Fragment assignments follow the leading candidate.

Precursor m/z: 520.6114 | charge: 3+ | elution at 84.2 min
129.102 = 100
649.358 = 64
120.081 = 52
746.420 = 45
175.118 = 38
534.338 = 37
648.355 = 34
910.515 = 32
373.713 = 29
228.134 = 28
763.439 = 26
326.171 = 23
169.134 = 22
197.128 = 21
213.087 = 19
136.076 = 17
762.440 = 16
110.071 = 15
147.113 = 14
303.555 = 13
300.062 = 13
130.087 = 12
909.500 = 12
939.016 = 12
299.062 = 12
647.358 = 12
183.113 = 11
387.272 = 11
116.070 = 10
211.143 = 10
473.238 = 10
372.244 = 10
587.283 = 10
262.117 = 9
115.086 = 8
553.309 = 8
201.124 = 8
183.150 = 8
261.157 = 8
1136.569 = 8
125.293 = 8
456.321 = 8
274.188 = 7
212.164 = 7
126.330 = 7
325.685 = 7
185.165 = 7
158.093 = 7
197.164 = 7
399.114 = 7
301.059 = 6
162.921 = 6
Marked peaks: 175.12 -> y1 +R, 274.19 -> y2 +V, 387.27 -> y3 +I, 534.34 -> y4 +F, 649.36 -> y5 +D, 746.42 -> y6 +P, 373.71 -> y6(2+), 1136.57 -> y9 +EFN, 228.13 -> b2 +IN, 158.09 -> y1-17, 326.17 -> int. PVE, 473.24 -> int. PVEF, 587.28 -> int. PVEFN, 120.08 -> Imm-F
Candidates, best first:
1. INPVEFNPDFIVR (prob. 99%)
Elemental formula: C73H110N18O20
Precursor error: -1.3 ppm
Explained intensity: 40%
Backbone bonds with an ion: 8 of 12
Species: Bos taurus
Measured neutral mass: 1558.812 Da
Order not fixed by the main ion series: I1-N2, P3-V4, E5-N7

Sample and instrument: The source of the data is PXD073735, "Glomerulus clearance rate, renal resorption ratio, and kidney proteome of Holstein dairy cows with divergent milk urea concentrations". Sample organism: Bos taurus. The sample was digested using trypsin. MS/MS acquired on Q Exactive HF.